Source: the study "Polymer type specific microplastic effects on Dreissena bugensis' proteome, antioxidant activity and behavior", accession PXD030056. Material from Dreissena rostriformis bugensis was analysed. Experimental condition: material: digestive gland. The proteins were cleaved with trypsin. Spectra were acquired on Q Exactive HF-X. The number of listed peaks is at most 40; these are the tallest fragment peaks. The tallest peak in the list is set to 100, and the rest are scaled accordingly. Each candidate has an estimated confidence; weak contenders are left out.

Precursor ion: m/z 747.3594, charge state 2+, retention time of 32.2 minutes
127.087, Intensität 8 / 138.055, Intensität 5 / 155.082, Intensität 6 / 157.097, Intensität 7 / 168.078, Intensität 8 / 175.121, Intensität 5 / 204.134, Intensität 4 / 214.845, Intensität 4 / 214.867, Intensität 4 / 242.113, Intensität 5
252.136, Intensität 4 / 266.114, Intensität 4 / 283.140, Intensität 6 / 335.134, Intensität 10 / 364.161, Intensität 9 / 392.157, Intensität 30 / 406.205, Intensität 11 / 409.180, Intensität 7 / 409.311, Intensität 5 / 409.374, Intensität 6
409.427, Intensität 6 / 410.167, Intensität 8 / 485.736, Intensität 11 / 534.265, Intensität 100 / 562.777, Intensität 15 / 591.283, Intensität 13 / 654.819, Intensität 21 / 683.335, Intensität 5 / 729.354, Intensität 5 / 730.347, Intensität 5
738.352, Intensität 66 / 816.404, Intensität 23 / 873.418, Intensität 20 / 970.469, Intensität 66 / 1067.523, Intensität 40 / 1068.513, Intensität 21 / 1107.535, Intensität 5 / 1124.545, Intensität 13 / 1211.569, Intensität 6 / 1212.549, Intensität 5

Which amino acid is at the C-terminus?
Arginine, symbol R.

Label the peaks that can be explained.
mz,ion
534.27,y5
738.35,p-H2O²⁺
970.47,y10
1067.52,y11
816.40,y8
654.82,y14²⁺
873.42,y9
562.78,y12²⁺
1124.55,y12
591.28,y6
406.21,y4
485.74,y10²⁺
168.08,b2-H2O
410.17,b5-NH3
127.09,int. GP-CO
409.18,b5-H2O
155.08,int. GP
1211.57,y13
283.14,b3
683.34,y15²⁺
175.12,y1
242.11,int. GPS
252.14,int. GPP
266.11,b3-NH3

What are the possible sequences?
QGPSGPPGPQGQSGSR
Certainty: firm, 99%